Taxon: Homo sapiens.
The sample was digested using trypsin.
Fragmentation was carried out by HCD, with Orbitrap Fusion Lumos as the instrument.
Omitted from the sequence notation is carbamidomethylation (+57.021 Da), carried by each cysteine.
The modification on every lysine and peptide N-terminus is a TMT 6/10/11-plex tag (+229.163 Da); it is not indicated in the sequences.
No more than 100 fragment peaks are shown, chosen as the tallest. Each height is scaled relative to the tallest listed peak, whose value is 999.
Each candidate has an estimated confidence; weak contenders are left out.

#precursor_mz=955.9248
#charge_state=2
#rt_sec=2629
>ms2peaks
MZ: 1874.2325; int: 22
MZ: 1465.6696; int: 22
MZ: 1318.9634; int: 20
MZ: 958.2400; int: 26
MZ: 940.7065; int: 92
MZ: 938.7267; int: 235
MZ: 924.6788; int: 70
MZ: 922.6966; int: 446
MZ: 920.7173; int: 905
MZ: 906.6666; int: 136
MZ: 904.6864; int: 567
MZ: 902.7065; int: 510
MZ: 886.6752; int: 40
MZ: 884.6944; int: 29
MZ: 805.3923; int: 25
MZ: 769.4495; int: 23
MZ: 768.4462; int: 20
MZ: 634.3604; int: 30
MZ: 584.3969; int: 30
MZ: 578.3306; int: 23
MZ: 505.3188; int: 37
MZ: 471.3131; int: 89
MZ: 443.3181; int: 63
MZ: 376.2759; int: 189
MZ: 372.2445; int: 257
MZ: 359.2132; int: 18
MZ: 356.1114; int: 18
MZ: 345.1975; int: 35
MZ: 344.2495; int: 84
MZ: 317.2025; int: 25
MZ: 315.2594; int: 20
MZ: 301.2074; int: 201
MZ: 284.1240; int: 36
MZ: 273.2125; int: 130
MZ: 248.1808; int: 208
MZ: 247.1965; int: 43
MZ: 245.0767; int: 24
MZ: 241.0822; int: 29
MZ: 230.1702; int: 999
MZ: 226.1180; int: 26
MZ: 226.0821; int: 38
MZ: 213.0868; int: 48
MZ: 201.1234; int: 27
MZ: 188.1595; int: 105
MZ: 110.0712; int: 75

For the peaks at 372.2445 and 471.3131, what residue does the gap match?
Observed 99.0686, residue mass 99.0684, matched to valine (V).

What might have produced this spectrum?
AAVLS[Phospho]DS[Phospho]EDEEK (high)

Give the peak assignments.
y1: 376.28
y2: 505.32
y3: 634.36
b1: 301.21
b2: 372.24
b3: 471.31
b4: 584.40
b6-H3PO4: 768.45
a1: 273.21
a2: 344.25
a3: 443.32
intact tag: 230.17

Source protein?
Protein IWS1 homolog (IWS1, Q96ST2), residues 394 to 405.

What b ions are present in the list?
b1, b2, b3 and b4.

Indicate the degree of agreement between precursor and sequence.
With a calculated m/z of 955.9255, the error comes to -0.8 ppm.